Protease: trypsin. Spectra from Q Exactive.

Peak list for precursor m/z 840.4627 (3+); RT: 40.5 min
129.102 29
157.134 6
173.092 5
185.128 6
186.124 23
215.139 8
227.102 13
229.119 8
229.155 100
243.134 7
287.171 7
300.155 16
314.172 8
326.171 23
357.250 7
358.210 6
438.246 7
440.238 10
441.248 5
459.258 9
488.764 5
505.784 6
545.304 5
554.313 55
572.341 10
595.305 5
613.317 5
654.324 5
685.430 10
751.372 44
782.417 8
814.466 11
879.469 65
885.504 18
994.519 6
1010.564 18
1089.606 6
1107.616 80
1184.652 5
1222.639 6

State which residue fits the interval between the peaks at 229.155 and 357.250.
The difference is 128.095, which corresponds to lysine (K), residue mass 128.095.

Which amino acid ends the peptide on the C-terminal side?
L/I, that is, leucine or isoleucine.

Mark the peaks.
157.134 internal AI-28 | 173.092 b2 | 185.128 internal AI | 186.124 internal GK | 215.139 internal TL | 229.119 internal ID | 229.155 y2 | 243.134 internal LE | 287.171 internal TGK | 300.155 internal AID | 314.172 internal LEA | 326.171 internal IDP | 357.250 y3 | 358.210 b4 | 438.246 internal PPSR | 441.248 b5-18 | 459.258 b5 | 505.784 y9^2 | 545.304 y10-18^2 | 554.313 y10^2 | 572.341 b6 | 654.324 internal PSRPTD | 685.430 b7 | 814.466 b8 | 885.504 b9 | 1010.564 y9 | 1089.606 y10-18 | 1107.616 y10 | 1184.652 b12 | 1222.639 y11

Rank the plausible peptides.
ATGKTLLEAIDAIDPPSRPTDKPL
P(correct): 99%

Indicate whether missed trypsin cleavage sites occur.
The sequence shows 1: after K4.

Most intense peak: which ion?
Peak m/z 229.155 -> y2: the last 2 residues (PL), charge 1+.

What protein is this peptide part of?
Elongation factor 1-alpha (AA0117_g7114, A0A177DU31, Alternaria alternata), residues 220 to 243 (other genes whose proteins hold it: 11).